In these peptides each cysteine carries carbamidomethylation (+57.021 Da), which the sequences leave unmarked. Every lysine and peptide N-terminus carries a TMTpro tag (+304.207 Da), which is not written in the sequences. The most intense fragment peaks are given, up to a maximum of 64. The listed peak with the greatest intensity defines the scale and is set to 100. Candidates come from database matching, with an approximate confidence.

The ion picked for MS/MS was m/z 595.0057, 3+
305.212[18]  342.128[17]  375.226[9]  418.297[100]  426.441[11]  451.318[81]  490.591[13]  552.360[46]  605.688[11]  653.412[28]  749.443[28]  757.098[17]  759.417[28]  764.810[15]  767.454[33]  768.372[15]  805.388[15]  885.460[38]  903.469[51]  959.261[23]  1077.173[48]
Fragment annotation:
  305.212 tag ion
  342.128 int. PED
  375.226 y4-H2O²⁺
  418.297 b1
  451.318 y1
  552.360 y2
  653.412 y3
  749.443 y4-H2O
  759.417 b4
  767.454 y4
  885.460 b6-H2O
  903.469 b6
Proposed peptide: IPEDGSLNTTK
Confidence: almost certain
Modified residues: only the fixed ones | Error: -3.8 ppm | Backbone bonds with an ion: 7 of 10 | Protein match: TGF-beta receptor type-2 (TGFBR2, P37173) | Species: Homo sapiens | Precursor neutral mass: 1781.995 Da | Order not shown by the fragments: P2-D4, G5-S6

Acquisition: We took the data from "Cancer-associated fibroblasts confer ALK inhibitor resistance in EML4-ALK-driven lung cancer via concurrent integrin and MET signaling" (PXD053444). The sample was obtained from Homo sapiens. Recorded for this sample: run type: fraction series; extract: whole proteome (no phospho-enrichment); tmt channels: vehicle (DMSO) or ALK inhibitor (AL1), monoculture or coculture with fibroblasts, 4 replicates each; fraction: 12. Peptides were produced with trypsin as the protease. What were the spectra measured on? Q Exactive.